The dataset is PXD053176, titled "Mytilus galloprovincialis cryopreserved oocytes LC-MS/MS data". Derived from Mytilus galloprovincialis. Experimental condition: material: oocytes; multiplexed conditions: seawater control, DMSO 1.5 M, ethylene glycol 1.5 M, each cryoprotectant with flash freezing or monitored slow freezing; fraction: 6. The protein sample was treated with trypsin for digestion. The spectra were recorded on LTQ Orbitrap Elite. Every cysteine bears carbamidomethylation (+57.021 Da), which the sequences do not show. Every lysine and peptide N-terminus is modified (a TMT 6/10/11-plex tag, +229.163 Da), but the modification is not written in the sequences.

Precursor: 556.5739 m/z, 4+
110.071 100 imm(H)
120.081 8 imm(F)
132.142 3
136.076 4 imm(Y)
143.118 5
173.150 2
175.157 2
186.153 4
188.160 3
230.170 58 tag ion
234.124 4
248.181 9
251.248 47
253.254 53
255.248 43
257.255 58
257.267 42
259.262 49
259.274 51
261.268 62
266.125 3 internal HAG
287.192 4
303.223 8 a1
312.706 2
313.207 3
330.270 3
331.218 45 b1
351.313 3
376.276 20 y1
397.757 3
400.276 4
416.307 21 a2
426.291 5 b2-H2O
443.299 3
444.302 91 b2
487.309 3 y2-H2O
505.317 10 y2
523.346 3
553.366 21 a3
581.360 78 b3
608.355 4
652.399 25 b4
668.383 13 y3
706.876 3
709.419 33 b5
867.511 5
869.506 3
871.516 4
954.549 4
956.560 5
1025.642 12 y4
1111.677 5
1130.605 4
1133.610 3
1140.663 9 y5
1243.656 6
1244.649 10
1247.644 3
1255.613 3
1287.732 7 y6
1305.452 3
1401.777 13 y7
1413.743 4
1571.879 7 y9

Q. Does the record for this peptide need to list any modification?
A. No, there is none to report.

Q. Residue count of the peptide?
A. 13 residues in total.

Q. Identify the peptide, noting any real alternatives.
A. TIHAGINFDKYEK (0.99)